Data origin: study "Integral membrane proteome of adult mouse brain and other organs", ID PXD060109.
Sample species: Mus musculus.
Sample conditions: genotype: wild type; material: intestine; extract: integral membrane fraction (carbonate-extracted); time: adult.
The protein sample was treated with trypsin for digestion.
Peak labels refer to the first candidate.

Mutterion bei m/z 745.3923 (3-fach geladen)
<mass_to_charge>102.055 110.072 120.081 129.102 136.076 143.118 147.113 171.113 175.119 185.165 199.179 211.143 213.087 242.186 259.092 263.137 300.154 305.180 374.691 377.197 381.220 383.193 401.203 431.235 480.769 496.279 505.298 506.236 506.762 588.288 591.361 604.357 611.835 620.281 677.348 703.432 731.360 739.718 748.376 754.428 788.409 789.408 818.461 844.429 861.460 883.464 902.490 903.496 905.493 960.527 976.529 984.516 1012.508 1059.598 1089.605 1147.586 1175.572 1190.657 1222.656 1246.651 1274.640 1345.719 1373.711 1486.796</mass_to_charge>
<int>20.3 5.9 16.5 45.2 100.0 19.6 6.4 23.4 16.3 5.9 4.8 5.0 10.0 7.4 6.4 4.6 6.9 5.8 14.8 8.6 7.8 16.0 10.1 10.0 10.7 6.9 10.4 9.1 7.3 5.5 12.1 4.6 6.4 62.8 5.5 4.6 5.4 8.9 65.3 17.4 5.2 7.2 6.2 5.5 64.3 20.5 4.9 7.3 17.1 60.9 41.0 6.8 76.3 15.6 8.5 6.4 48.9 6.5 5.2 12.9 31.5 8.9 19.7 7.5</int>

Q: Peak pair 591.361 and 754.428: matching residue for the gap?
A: The two peaks differ by 163.067; this matches tyrosine (Y), residue mass 163.063.

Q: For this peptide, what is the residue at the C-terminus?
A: Arginine, R.

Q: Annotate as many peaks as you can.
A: 102.055 [E immonium], 136.076 [Y immonium], 175.119 [y1], 211.143 [int. PL], 242.186 [int. LK], 259.092 [int. EE], 263.137 [int. YV], 374.691 [y6++], 377.197 [y3], 381.220 [b3], 431.235 [y7++], 480.769 [y8++], 506.236 [y4], 506.762 [b8++], 588.288 [b9++], 591.361 [b5], 611.835 [y10++], 620.281 [y5], 739.718 [precursor-NH3+++], 748.376 [y6], 754.428 [b6], 844.429 [y7-NH3], 861.460 [y7], 883.464 [b7], 960.527 [y8], 984.516 [a8], 1012.508 [b8], 1059.598 [y9], 1175.572 [b9], 1222.656 [y10], 1246.651 [a10], 1274.640 [b10], 1345.719 [a11], 1373.711 [b11], 1486.796 [b12]

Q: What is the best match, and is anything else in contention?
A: (-17.03)-QLRPLYEEYVVLKNEMAR
Confidence: secure, 99%
Competing matches: n/a

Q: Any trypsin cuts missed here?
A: The enzyme failed to cut after K13, giving a count of 1.

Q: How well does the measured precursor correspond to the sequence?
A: Theoretical m/z = 745.3928, thus error = -0.7 ppm.

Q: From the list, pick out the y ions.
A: y1, y3, y4, y5, y6, y7, y8, y9 and y10.

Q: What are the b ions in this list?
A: b3, b5, b6, b7, b8, b9, b10, b11 and b12.